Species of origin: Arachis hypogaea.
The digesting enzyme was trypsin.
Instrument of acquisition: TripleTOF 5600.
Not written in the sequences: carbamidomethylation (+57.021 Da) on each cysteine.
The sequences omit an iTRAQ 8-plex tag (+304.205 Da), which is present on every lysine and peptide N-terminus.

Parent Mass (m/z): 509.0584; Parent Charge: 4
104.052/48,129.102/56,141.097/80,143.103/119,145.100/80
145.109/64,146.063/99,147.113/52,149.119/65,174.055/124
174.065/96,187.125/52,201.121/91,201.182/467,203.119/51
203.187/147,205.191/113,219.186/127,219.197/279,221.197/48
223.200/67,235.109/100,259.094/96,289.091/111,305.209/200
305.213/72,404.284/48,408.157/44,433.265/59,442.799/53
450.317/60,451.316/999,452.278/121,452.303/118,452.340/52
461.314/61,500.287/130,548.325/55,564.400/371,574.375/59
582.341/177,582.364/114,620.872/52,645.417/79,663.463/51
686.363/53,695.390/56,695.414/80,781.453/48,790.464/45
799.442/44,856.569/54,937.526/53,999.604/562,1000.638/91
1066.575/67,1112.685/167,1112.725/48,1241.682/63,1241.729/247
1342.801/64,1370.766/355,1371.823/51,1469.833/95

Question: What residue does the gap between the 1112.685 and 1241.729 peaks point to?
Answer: A gap of 129.044 fits glutamate (E), residue mass 129.043.

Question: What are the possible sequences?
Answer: FKDIEEVIK (0.99)

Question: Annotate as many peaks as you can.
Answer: cleaved tag = 305.209, y1 = 451.316, b1 = 452.278, y2 = 564.400, y3 = 663.463, int KDIE = 790.464, b3 = 999.604, b4 = 1112.685, b5 = 1241.729, b6 = 1370.766, b7 = 1469.833

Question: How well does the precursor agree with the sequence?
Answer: Calculated m/z 509.0657 implies an error of -14.3 ppm.